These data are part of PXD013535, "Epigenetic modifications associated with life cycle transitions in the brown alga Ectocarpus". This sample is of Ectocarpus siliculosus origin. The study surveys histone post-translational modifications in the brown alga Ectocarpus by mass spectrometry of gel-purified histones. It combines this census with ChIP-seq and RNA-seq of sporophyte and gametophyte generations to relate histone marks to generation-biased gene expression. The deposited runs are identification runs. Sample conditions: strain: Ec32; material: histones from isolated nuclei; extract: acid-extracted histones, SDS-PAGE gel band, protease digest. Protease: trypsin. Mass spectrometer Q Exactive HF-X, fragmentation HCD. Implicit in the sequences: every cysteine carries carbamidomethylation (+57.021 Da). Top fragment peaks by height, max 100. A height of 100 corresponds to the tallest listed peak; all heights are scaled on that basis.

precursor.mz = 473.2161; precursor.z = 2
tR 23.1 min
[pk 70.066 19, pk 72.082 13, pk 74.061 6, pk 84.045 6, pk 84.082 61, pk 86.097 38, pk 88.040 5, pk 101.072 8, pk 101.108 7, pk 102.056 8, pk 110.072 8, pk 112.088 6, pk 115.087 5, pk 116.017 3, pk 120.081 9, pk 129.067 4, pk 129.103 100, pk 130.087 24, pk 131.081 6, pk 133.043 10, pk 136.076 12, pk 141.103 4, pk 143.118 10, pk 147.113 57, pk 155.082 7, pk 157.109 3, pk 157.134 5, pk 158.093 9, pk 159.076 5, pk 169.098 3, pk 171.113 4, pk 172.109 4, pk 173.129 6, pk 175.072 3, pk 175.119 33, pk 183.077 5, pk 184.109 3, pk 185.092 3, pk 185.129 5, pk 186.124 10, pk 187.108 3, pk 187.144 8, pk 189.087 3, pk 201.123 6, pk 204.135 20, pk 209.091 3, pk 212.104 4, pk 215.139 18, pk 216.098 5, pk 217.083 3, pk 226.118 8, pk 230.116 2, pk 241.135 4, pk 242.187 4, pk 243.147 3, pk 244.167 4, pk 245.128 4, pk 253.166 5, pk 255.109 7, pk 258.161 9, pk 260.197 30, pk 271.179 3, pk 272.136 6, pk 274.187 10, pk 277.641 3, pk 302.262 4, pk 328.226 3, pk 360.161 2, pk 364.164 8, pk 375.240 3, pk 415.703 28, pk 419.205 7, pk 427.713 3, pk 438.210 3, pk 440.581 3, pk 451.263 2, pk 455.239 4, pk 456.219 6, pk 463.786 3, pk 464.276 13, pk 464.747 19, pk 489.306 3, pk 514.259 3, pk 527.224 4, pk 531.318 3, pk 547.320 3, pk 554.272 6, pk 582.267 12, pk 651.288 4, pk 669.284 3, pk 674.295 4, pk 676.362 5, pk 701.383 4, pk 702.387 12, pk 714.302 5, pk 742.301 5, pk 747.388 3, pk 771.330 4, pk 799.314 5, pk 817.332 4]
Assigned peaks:
147.113: y1 +K
204.135: y2 +G
364.164: y3 +C
527.224: y4 +Y
674.295: y5 +F
415.703: y6^2+ +R
272.136: b2 +DR
419.205: b3 +F
582.267: b4 +Y
742.301: b5 +C
799.314: b6 +G
129.103: y1-18
130.087: y1-17
186.124: y2-18
187.108: y2-17
255.109: b2-17
88.040: a1
554.272: a4
714.302: a5
771.330: a6
84.082: imm K-17
101.108: imm K
112.088: imm R-17
120.081: imm F
133.043: imm C(cam)
136.076: imm Y
Proposed peptide: DRFYCGK [99%]
Modifications: only the fixed ones | Formula: C41H60N12O12S | Monoisotopic mass: 944.4174 Da | Precursor mass error: +0.2 ppm | Share of listed intensity explained: 47% | Bond coverage: 6 of 6 | Precursor neutral mass: 944.418 Da | Order not fixed by the main ion series: none